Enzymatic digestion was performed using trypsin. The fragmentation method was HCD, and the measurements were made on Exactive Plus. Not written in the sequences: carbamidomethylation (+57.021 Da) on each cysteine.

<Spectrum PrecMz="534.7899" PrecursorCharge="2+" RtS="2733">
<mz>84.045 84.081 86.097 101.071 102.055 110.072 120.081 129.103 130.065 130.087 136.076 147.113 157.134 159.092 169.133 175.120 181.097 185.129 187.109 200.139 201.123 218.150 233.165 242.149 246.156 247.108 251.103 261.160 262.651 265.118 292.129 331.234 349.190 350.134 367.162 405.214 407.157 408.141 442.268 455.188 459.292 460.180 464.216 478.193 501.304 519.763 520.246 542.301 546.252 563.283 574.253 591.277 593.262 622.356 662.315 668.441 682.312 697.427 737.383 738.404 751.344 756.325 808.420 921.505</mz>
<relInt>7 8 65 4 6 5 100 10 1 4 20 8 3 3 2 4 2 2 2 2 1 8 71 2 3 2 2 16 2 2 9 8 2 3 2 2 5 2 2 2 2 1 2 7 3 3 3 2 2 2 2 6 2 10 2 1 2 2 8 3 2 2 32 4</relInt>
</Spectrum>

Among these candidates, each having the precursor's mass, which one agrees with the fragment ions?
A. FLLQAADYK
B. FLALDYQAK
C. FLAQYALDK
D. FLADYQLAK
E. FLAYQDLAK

Which one? D, FLADYQLAK.

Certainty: 0.99
Explained peaks: 147.113 y1 | 218.150 y2 | 331.234 y3 | 459.292 y4 | 622.356 y5 | 737.383 y6 | 808.420 y7 | 921.505 y8 | 261.160 b2 | 129.103 y1-H2O | 130.087 y1-NH3 | 200.139 y2-H2O | 201.123 y2-NH3 | 442.268 y4-NH3 | 233.165 a2 | 157.134 internal LA-CO | 185.129 internal LA | 242.149 internal QL | 292.129 internal YQ | 350.134 internal ADY | 405.214 internal YQL | 407.157 internal DYQ | 478.193 internal ADYQ | 84.045 imm(Q-NH3) | 84.081 imm(K-NH3) | 86.097 imm(L/I) | 101.071 imm(Q) | 120.081 imm(F) | 136.076 imm(Y)